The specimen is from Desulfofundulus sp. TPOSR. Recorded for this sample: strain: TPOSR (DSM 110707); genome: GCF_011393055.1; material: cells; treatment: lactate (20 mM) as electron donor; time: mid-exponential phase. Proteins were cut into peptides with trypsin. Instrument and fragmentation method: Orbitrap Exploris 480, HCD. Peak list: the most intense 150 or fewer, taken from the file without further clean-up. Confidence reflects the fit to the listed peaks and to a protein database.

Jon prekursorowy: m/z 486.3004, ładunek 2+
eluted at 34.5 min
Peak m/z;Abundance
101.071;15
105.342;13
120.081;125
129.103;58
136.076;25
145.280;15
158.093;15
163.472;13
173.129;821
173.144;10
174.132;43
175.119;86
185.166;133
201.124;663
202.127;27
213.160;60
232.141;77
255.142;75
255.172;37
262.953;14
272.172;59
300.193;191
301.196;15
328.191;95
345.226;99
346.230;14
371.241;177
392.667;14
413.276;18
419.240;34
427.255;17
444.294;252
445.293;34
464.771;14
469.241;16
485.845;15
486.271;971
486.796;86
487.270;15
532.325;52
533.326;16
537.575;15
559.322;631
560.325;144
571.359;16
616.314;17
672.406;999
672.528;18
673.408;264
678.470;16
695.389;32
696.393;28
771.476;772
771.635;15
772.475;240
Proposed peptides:
1) SLVLDVLGR, 0.99
Mods: none
Elemental formula: C43H78N12O13
Precursor mass error: +5.3 ppm
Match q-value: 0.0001
Order taken from the database: S1-L2
Labelled peaks: 672.406 y6+, 173.129 a2+, 771.476 y7+, 201.124 b2+, 559.322 y5+, 673.408 y6+ iso1, 444.294 y4+, 772.475 y7+ iso1, 300.193 b3+, 560.325 y5+ iso1, 185.166 LV-CO internal, 345.226 y3+, 328.191 y6-NH3++, 175.119 y1+, 232.141 y2+, 213.160 LV internal, 174.132 a2+ iso1, 445.293 y4+ iso1, 202.127 b2+ iso1, 413.276 b4+, 427.255 VLDV internal, 158.093 y1-NH3+, 301.196 b3+ iso1, 346.230 y3+ iso1